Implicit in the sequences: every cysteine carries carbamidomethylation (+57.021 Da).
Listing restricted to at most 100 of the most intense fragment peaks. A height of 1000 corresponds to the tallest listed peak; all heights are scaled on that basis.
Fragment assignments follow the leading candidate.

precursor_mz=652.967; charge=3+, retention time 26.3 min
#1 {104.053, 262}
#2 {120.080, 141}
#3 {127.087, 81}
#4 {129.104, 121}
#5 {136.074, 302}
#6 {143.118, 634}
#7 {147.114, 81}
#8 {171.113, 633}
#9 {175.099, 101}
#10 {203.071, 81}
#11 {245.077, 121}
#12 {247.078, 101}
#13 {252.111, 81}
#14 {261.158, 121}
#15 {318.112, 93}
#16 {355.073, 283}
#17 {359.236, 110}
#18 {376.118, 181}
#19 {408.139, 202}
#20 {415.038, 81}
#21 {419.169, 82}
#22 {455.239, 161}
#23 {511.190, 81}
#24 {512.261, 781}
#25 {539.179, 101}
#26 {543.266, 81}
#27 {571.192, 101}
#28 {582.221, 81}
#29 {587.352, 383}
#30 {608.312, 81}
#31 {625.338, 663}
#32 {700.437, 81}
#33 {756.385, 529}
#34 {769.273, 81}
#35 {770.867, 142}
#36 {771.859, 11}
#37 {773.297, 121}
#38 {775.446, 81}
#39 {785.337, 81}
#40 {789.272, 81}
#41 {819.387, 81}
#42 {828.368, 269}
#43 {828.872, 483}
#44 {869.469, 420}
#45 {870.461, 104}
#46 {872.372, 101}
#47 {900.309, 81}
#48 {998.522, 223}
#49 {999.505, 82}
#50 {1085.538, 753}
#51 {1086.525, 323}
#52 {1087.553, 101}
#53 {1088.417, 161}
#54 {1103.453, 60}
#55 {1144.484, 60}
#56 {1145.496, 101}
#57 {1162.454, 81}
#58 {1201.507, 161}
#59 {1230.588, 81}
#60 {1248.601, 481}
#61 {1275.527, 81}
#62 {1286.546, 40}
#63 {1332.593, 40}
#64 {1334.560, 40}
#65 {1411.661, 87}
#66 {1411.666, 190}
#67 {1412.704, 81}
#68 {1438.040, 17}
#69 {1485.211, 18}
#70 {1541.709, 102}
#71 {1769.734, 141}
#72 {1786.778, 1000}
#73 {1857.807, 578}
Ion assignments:
104.053	immonium M
129.104	y(1)-H2O
136.074	immonium Y
143.118	a(2)
147.114	y(1)
171.113	b(2)
245.077	internal DE
252.111	internal HN
261.158	y(2)
318.112	internal AMD
376.118	internal MDE
408.139	internal DEY
455.239	y(4)
512.261	y(5)
539.179	internal MDEY
543.266	y(10)^2
608.312	y(6)-NH3
625.338	y(6)
756.385	y(7)
770.867	y(13)^2
828.368	y(14)^2
828.872	y(14)^2 isotope
869.469	y(8)
998.522	y(9)
1085.538	y(10)
1088.417	b(9)
1201.507	b(10)
1230.588	y(11)-H2O
1248.601	y(11)
1411.666	y(12)
1769.734	y(15)-NH3
1786.778	y(15)
1857.807	y(16)
Candidate: VAMDEYYSELMLGGHNK
Assignment confidence: very strong
Modified residues: none
Molecular formula: C85H129N21O28S2
Bonds covered: 15 of 16
Neutral mass: 1955.879 Da
Order not shown by the fragments: G14-H15

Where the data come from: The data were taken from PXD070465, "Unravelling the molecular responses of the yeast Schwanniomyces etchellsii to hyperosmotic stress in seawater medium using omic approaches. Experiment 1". Recorded for this sample: organism: Schwanniomyces etchellsii; strain: CECT 11406; material: yeast cells. The protease here was trypsin. The data come from TripleTOF 6600+.